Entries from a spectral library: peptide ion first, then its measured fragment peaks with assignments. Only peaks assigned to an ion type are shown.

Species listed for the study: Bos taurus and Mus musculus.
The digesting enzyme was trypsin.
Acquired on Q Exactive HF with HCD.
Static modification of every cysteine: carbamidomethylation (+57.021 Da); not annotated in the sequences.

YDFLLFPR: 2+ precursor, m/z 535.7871
907.50 / 17 <y7+>
792.47 / 37 <y6+>
645.41 / 38 <y5+>
532.32 / 82 <y4+>
426.17 / 12 <b3+>
419.24 / 36 <y3+>
402.21 / 11 <y3-NH3+>
376.19 / 6 <int(DFL)>
374.24 / 5 <int(FLL)>
279.10 / 57 <b2+>
272.17 / 22 <y2+>
263.10 / 6 <int(DF)>
261.16 / 15 <int(FL)>
255.14 / 36 <y2-NH3+>
251.10 / 29 <a2+>
235.11 / 5 <int(DF-CO)>
233.16 / 25 <int(FL-CO)>
175.12 / 21 <y1+>
136.08 / 100 <immonium Y>
120.08 / 71 <immonium F>
86.10 / 12 <immonium L/I>
Estimated confidence: secure, 99%